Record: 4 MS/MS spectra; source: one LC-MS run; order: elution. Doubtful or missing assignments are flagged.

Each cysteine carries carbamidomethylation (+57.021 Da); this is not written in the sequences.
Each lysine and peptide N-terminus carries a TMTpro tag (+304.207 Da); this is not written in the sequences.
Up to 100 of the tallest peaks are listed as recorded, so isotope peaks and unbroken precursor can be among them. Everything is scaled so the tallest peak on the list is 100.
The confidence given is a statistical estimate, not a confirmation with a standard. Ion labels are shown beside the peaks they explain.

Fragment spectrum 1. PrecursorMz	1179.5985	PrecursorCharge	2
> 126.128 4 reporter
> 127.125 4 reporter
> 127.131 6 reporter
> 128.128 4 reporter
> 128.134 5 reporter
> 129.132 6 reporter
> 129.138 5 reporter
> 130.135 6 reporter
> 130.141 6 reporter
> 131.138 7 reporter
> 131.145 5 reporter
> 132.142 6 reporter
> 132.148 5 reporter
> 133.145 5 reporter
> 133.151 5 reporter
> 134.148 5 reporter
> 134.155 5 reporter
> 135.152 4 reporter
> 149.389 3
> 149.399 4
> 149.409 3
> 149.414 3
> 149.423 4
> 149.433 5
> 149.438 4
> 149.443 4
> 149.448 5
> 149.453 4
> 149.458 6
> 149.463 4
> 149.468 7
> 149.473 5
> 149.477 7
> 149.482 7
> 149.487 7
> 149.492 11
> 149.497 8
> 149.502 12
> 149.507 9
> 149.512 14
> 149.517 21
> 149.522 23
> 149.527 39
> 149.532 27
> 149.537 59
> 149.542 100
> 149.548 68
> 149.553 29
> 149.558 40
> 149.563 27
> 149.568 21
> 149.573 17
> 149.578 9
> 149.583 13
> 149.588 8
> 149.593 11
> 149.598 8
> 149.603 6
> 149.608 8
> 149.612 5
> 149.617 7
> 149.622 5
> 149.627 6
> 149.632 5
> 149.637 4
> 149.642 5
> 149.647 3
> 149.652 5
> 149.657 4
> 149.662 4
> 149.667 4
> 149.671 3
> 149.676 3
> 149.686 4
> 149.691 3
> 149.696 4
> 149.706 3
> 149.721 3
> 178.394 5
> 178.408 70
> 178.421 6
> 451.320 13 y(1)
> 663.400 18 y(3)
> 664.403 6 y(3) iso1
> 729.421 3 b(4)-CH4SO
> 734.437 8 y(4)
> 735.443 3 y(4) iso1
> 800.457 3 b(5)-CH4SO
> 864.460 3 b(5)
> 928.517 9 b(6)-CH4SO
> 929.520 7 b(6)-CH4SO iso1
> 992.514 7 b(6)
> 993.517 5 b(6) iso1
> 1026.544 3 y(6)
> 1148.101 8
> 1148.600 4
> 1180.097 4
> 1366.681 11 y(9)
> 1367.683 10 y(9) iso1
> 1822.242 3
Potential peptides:
1. M[Oxidation]LNNAQPDQYEAPDK (0.90)
Molecular formula: C89[13C]14H162N22[15N]4O34S
Matched intensity: 19%
Bond coverage: 6 of 14
Taxon: Homo sapiens

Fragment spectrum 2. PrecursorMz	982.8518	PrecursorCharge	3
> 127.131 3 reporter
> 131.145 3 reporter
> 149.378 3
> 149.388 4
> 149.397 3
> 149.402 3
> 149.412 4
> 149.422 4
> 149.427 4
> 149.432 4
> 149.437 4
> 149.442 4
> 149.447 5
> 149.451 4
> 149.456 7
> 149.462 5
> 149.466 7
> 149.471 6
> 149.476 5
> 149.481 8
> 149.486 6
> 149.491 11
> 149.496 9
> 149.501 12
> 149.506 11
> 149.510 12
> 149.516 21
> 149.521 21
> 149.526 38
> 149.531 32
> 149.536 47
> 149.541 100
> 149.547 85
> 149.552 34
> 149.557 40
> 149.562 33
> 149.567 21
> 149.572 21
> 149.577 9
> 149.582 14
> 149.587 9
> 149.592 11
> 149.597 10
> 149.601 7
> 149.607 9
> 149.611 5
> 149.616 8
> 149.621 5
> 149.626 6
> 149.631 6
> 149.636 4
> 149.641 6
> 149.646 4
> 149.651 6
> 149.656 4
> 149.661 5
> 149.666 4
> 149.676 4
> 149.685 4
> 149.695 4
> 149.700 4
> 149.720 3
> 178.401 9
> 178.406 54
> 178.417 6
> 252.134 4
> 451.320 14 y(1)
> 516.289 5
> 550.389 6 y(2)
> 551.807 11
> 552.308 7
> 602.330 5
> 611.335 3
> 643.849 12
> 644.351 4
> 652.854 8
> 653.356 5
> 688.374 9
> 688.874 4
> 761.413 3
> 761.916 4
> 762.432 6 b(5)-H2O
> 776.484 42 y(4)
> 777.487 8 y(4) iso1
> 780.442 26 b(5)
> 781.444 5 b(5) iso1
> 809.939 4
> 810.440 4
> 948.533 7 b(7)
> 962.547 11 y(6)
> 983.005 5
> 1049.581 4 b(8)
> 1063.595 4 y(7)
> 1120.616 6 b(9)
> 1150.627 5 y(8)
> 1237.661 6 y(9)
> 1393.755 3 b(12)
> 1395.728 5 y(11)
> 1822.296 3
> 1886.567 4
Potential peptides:
1. TATTTPATATTASASASSTGEPEVK (0.90)
Molecular formula: C111[13C]14H210N28[15N]4O48
Matched intensity: 15%
Bond coverage: 13 of 24
Taxon: Homo sapiens

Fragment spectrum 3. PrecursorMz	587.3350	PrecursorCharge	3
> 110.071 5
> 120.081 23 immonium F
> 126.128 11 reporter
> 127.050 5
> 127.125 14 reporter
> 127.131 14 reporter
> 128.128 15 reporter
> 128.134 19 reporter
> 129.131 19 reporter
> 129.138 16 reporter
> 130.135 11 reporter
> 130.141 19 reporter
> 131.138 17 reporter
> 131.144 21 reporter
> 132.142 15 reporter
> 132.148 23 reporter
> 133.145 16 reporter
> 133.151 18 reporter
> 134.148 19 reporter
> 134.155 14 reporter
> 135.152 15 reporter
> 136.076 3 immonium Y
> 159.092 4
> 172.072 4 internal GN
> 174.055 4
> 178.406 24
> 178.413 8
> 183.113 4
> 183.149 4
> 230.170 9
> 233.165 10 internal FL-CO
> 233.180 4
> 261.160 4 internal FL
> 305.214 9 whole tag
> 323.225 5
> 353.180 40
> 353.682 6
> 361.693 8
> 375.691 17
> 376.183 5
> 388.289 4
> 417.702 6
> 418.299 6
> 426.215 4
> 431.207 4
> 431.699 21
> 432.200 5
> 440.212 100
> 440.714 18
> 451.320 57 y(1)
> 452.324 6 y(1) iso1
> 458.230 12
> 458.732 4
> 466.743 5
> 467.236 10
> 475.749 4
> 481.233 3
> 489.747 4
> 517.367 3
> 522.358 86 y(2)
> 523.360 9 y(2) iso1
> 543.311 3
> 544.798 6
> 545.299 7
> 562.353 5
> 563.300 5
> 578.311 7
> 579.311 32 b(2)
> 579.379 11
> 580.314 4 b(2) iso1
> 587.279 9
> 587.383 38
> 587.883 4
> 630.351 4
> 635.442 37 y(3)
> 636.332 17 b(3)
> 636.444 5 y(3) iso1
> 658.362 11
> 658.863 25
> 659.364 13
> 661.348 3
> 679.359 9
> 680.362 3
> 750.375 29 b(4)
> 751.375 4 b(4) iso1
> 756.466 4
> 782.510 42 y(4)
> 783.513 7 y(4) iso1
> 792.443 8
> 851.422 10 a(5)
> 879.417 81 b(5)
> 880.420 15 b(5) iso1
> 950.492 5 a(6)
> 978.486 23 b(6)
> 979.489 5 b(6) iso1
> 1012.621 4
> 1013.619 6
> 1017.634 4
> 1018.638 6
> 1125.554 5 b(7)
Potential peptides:
1. Q[Ammonia-loss]YGNEVFLAK (0.70)

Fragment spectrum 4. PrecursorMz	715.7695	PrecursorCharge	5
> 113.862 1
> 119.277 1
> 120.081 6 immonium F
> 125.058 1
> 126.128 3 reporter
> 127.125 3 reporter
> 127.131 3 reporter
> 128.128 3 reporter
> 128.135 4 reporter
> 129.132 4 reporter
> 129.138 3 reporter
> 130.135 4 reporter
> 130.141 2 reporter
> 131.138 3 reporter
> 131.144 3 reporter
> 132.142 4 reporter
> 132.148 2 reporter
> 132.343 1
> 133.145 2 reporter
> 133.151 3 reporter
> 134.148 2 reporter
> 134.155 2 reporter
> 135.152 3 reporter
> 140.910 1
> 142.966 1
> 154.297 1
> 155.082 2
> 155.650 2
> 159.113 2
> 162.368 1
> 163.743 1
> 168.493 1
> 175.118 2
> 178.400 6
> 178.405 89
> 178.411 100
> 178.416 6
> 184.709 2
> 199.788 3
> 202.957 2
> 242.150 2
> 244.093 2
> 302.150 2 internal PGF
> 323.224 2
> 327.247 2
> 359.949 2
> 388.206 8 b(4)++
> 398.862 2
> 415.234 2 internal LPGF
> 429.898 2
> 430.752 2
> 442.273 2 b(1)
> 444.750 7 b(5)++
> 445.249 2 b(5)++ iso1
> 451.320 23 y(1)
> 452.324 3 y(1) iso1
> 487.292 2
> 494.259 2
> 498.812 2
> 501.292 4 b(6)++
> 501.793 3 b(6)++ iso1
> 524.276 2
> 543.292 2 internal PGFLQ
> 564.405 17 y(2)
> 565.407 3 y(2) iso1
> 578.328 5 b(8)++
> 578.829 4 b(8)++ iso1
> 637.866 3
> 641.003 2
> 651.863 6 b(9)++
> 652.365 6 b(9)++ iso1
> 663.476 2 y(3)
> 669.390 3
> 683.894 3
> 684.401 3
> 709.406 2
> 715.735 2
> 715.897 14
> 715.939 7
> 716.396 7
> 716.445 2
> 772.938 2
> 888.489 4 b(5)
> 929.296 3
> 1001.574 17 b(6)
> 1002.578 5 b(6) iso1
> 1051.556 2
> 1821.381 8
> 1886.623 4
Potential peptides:
1. HFADLLPGFLQAVNDSCYQNDDSVLK (0.90)
Molecular formula: C147[13C]14H246N36[15N]4O49S
Matched intensity: 37%
Bond coverage: 9 of 25
Taxon: Homo sapiens

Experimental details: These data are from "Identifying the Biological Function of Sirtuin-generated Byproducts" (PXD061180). The sample was sourced from Homo sapiens. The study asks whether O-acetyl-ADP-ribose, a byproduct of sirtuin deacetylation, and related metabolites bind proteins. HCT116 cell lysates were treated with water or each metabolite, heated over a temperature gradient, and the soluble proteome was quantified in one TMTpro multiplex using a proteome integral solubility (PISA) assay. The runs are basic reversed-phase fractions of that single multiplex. Sample details: strain: HCT116; material: cell lysate; extract: soluble fraction after 48-58 °C heat gradient; multiplexed treatments: water control, O-acetyl-ADP-ribose, ADP-ribose, nicotinamide, NAD, AMP (1 mM each). The peptides come from proteins digested with trypsin. Note that the data were acquired on Orbitrap Fusion Lumos with HCD fragmentation.